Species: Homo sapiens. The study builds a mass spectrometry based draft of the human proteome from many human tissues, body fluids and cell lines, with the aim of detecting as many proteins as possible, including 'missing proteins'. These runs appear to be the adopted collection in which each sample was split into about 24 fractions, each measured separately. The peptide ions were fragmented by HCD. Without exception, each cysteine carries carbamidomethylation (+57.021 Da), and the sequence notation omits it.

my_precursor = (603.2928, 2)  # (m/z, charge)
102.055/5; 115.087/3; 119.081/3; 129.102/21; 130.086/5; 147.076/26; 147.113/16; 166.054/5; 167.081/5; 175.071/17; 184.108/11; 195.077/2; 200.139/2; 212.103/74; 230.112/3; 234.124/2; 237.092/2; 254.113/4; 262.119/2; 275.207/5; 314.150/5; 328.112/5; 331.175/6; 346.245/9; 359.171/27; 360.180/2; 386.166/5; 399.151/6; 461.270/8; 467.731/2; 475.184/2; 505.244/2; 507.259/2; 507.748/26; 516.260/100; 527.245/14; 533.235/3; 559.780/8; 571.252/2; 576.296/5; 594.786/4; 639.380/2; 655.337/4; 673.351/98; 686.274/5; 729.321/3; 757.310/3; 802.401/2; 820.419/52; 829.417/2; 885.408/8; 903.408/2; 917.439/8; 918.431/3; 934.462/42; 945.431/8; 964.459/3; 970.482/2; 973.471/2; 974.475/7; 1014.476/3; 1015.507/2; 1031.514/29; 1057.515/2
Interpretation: SSPNFPDDAKK
Estimated confidence: confident, 99%
Alternatives: none
Mods: none
Elemental formula: C52H80N14O19
Mass error: -1.1 ppm
Backbone bonds with an ion: 10 of 10
From protein: Alanine aminotransferase 1 (GPT, P24298)
Species: Homo sapiens
Precursor neutral mass: 1204.571 Da
Order not fixed by the main ion series: none
Marked peaks: y1 at 147.113, y2 at 275.207, y3 at 346.245, y4 at 461.270, y5 at 576.296, y6 at 673.351, y7 at 820.419, y8 at 934.462, y8^2+ at 467.731, y9 at 1031.514, y9^2+ at 516.260, y10^2+ at 559.780, b2 at 175.071, b4 at 386.166, b5 at 533.235, y1-H2O at 129.102, y1-NH3 at 130.086, y6-H2O at 655.337, y7-H2O at 802.401, y8-NH3 at 917.439, y9-H2O^2+ at 507.259, y9-NH3^2+ at 507.748, b3-H2O at 254.113, a2 at 147.076, a5 at 505.244, PN-CO internal at 184.108, AK internal at 200.139, PN internal at 212.103, NF-CO internal at 234.124, NF internal at 262.119, PDD internal at 328.112, PNF internal at 359.171, PDDA internal at 399.151, FPDD internal at 475.184, PDDAK internal at 527.245, PNFPD internal at 571.252, PNFPDD internal at 686.274